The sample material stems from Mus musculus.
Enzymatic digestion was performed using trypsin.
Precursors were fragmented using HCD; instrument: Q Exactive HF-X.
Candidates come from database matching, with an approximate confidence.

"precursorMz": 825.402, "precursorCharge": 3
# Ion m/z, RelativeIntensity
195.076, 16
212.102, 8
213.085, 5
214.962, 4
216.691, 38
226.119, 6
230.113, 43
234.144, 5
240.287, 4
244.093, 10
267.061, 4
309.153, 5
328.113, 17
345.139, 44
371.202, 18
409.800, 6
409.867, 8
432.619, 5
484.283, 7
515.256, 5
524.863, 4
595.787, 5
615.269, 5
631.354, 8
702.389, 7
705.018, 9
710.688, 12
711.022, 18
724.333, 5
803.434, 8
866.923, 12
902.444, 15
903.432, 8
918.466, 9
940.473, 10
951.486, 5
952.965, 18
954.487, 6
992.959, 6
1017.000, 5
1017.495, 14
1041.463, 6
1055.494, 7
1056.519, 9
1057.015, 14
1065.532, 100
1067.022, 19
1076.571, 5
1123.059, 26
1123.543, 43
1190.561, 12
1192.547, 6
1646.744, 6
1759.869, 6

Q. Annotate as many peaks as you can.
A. y2 +SK 234.144; y3 +H 371.202; y4 +L 484.283; y5 +F 631.354; y6 +A 702.389; y7 +T 803.434; y8 +D 918.466; y11 +SGQ 1190.561; y11^2 595.787; y16^2 866.923; y17^2 +A 902.444; y18^2 +T 952.965; y19^2 +Q 1017.000; y20^2 +P 1065.532; y20^3 710.688; y21^2 +D 1123.059; b2 +TQ 230.113; b3 +D 345.139; y9-NH3^2 515.256; y20-H2O^2 1056.519; y20-NH3^2 1057.015; b2-H2O 212.102; b2-NH3 213.085; b3-NH3 328.113; b7-H2O 724.333; internal-PQ 226.119; internal-QD 244.093; y20^3 M+1 711.022

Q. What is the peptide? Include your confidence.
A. TQDPQTAGRITDSGQDTAFLHSK
Conf.: confident, 99%